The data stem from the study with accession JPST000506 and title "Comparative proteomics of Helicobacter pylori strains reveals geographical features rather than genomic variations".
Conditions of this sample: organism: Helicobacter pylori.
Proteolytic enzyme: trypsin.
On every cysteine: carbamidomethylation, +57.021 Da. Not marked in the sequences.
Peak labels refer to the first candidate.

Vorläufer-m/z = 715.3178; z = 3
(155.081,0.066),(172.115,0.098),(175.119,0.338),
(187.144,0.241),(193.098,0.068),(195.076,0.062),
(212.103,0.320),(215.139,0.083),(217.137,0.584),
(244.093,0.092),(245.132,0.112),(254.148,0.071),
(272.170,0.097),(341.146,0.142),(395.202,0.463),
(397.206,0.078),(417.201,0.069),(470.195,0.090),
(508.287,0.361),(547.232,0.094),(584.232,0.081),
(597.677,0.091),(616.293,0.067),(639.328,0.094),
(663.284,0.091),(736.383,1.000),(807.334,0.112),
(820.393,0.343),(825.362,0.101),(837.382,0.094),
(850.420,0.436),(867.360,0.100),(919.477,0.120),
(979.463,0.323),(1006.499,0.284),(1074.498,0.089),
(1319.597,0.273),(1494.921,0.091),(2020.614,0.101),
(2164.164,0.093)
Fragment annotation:
y1 175.119
y3 395.202
y4 508.287
y5 639.328
y6 736.383
y7 850.420
y8 979.463
y11 1319.597
b2 245.132
y7-17^2 417.201
b8-18 807.334
a2 217.137
internal PN 212.103
internal NE 244.093
internal EPN 341.146
internal PNEEN 584.232
Peptide: MLGGSSYEPNEENPMLGYR - almost certain
Mods: none; Elemental formula: C91H138N24O32S2; Theoretical neutral mass: 2142.9350 Da; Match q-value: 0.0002; From protein: Phosphoenolpyruvate synthase (ppsA, P56070); Protein positions: 600-618; Organism: Helicobacter pylori; Neutral mass: 2142.932 Da